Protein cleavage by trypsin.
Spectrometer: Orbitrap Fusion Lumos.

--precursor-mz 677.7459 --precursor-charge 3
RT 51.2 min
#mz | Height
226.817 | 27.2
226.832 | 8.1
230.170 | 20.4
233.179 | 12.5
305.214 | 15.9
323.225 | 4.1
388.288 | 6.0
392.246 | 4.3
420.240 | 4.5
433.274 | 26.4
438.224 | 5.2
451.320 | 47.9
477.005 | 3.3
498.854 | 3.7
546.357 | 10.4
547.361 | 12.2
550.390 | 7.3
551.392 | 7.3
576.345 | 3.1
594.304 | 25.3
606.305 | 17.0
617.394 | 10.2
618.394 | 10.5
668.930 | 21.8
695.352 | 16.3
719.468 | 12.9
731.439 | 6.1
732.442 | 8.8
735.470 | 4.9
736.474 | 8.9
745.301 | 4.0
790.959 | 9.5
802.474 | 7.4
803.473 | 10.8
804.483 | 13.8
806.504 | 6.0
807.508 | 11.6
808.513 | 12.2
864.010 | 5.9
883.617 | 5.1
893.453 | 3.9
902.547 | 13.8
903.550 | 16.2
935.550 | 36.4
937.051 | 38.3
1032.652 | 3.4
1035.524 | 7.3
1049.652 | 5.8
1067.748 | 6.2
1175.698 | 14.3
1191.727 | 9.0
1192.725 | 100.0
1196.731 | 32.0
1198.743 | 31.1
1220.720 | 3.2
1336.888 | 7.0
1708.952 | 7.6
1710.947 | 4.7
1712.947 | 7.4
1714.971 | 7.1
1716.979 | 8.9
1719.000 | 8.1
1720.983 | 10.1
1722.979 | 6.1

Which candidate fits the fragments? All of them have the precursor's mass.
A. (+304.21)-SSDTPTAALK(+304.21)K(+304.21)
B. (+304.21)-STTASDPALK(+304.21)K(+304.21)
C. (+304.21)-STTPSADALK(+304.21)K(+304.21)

(A)

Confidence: 99%
Explained peaks:
451.32  y1
883.62  y2
498.85  y3++
1067.75  y4
1336.89  y7
719.47  y8++
392.25  b1
594.30  b3
695.35  b4
893.45  b6
1035.52  b8
790.96  b10++
305.21  tag ion
Looks chimeric with: (+304.21)-QLANAVK(+304.21), 2+, precursor 676.43. Ions: b2 546.36, y2 550.39, b3 617.39, b4 731.44, y4 735.47, b5 802.47, y5 806.50